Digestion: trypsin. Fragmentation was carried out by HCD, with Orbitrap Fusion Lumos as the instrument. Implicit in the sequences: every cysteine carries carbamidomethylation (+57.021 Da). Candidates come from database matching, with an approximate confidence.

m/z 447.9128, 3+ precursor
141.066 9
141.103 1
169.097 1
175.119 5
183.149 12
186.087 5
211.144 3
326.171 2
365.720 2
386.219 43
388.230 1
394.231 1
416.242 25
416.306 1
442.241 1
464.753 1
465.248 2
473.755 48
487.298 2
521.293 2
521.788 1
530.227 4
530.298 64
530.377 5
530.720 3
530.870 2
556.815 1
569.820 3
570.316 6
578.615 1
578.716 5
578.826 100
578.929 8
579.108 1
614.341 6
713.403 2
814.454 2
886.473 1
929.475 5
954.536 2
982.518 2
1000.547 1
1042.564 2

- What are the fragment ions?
    175.119 y1 +R
  388.230 y3 +NV
  487.298 y4 +V
  365.720 y6++ +SR
  416.242 y7++ +T
  473.755 y8++ +D
  530.298 y9++ +L
  578.826 y10++ +P
  386.219 y10+++
  614.341 y11++ +A
  186.087 b3 +GGA
  713.403 y6-NH3
  814.454 y7-NH3
  929.475 y8-NH3
  464.753 y8-H2O++
  465.248 y8-NH3++
  1042.564 y9-NH3
  521.293 y9-H2O++
  521.788 y9-NH3++
  569.820 y10-H2O++
  570.316 y10-NH3++
  442.241 prec-NH3+++
  141.103 AP-CO internal
  169.097 AP internal
  183.149 PL-CO internal
  211.144 PL internal
  326.171 PLD internal

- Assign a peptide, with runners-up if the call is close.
  GGAPLDTSRVNVR
Assignment confidence: 99%